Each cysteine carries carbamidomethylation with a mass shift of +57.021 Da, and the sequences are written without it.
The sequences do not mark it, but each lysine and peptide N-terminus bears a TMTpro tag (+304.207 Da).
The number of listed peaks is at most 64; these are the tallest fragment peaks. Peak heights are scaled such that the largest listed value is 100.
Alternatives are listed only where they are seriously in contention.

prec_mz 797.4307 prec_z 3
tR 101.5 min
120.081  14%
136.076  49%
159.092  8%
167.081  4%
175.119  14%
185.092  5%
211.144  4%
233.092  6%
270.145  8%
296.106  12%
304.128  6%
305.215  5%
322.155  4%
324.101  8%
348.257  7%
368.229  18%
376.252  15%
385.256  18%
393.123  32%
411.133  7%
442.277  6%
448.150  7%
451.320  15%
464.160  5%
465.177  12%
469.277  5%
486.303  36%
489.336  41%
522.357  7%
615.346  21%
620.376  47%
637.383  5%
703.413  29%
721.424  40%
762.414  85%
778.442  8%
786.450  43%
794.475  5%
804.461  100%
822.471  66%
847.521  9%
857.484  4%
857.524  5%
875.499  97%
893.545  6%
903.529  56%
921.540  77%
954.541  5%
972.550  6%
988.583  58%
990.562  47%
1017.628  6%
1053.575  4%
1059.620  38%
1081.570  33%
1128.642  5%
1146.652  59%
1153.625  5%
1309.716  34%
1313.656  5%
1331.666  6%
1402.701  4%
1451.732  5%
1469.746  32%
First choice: ALMTTVCYSAIIFETPLR (very high)
Molecular formula: C102[13C]7H177N23[15N]2O30S2
Calculated mass: 2389.2710 Da
Explained intensity: 84%
Measured neutral mass: 2389.270 Da
Ions assigned: [(804.461, "b5-H2O"), (875.499, "y7"), (762.414, "y6"), (921.540, "b6"), (822.471, "b5"), (1146.652, "y10"), (988.583, "y8"), (903.529, "b6-H2O"), (136.076, "immonium Y"), (620.376, "b3"), (489.336, "b2"), (721.424, "b4"), (1059.620, "y9"), (486.303, "y4"), (1309.716, "y11"), (1081.570, "b7"), (1469.746, "y12"), (393.123, "internal CYS-H2O"), (703.413, "b4-H2O"), (615.346, "y5"), (368.229, "y3-NH3"), (385.256, "y3"), (376.252, "b1"), (175.119, "y1"), (120.081, "immonium F"), (296.106, "internal CY-CO"), (324.101, "internal CY"), (348.257, "a1"), (411.133, "internal CYS"), (1331.666, "b9"), (893.545, "a6"), (469.277, "y4-NH3"), (305.215, "cleaved tag"), (1451.732, "y12-H2O"), (794.475, "a5"), (1313.656, "b9-H2O"), (1128.642, "y10-H2O"), (211.144, "internal PL"), (857.484, "y7-H2O"), (1053.575, "a7"), (1402.701, "b10")]

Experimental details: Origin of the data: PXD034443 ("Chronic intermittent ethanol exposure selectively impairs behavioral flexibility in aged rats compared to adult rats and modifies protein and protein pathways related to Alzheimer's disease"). The sample was prepared from Rattus norvegicus. The digesting enzyme was trypsin. The mass spectrometer was Q Exactive HF.